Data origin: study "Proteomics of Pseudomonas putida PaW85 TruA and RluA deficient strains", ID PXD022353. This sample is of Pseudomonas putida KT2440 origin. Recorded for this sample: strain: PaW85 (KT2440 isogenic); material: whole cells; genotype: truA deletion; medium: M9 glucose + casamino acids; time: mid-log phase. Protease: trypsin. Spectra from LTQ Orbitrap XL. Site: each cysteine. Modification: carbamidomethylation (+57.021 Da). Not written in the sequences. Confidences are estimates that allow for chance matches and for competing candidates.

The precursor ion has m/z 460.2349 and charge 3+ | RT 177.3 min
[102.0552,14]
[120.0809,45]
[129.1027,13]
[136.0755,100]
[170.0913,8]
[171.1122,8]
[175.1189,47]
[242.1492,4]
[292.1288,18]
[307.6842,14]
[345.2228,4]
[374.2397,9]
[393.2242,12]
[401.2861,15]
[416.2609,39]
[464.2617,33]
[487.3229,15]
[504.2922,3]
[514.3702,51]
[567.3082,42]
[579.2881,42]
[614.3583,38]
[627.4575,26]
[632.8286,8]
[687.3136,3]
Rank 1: NMVRDALDAFAR
Probability correct: 99%
PTMs: none
Chemical formula: C58H95N19O18S
Error: +0.4 ppm
Bond coverage: 6 of 11
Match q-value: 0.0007
Observed mass: 1377.683 Da
Order not shown by the fragments: V3-L7, F10-A11
Peak identities:
120.0809 imm F
175.1189 y1
393.2242 y3
464.2617 y4
567.3082 y10++
579.2881 y5
632.8286 y11++